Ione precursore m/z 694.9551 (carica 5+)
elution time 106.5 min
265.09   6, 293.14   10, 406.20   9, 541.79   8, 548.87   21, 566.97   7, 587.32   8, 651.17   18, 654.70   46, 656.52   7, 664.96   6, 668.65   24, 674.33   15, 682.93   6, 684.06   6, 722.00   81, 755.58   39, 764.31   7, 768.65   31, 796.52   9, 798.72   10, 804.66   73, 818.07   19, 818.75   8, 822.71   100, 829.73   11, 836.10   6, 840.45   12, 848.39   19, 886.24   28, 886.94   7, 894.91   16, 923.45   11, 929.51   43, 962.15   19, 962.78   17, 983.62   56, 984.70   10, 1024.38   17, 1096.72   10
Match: LASESVVENMFTPVHDDNLK[Label:13C(6)15N(2)]NEVIEAK[Label:13C(6)15N(2)]PYR[Label:13C(6)15N(4)] - 0.65
Observed mass: 3469.739 Da
Fragment ions: 722.00 y18^3+ | 804.66 y20^3+ | 929.51 b9 | 755.58 y19^3+ | 886.24 y22^3+ | 848.39 y21^3+ | 587.32 b6 | 656.52 y16^3+ | 764.31 y6-NH3

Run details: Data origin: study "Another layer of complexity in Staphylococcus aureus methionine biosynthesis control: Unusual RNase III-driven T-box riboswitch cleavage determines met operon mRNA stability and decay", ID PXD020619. The sample originates from Staphylococcus aureus subsp. aureus str. Newman. The enzyme used for digestion was trypsin. Spectra were acquired by CID fragmentation. Fragment masses are of low resolution, good to about 0.5 m/z.